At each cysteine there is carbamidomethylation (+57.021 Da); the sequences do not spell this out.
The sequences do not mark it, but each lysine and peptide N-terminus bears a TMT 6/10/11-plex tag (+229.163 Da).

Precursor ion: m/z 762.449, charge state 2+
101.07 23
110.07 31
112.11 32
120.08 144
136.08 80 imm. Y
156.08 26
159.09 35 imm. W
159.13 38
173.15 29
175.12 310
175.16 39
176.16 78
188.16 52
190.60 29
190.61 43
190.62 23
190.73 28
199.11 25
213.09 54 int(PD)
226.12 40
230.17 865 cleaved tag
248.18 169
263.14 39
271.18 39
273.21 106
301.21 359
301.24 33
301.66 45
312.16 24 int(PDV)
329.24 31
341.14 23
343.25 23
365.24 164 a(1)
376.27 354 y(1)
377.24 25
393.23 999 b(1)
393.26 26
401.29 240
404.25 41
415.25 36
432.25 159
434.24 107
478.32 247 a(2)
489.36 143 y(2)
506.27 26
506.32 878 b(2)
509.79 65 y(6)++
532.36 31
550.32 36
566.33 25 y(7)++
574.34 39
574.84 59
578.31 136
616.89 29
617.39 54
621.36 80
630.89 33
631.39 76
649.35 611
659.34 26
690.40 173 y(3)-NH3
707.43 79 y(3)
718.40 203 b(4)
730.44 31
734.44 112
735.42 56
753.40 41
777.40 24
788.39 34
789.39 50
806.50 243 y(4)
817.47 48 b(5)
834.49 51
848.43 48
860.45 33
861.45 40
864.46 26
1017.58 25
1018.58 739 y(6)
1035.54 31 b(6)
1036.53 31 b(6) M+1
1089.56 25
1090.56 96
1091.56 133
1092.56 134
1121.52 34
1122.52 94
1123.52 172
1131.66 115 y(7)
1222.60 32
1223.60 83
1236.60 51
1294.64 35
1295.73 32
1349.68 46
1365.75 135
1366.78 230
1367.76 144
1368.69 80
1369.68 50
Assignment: YIPDVW(diox)LK
Assignment confidence: 0.90
Modified residues: dioxidation on W6; Elemental formula: C68[13C]8H116N12[15N]2O18; Explained intensity: 49%; Bond coverage: 6 of 7; Protein match: Probable membrane transporter protein (DQK91_21235, A0A6P1ZBU5); Organism: Oceanidesulfovibrio marinus; Neutral mass: 1522.883 Da; Order taken from the database: P3-D4

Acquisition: Species: Oceanidesulfovibrio marinus. Recorded for this sample: run type: fraction series; strain: CS1; material: cells. Peptides were generated by digestion with trypsin. Tandem mass spectra were obtained on Q Exactive Plus by means of HCD fragmentation.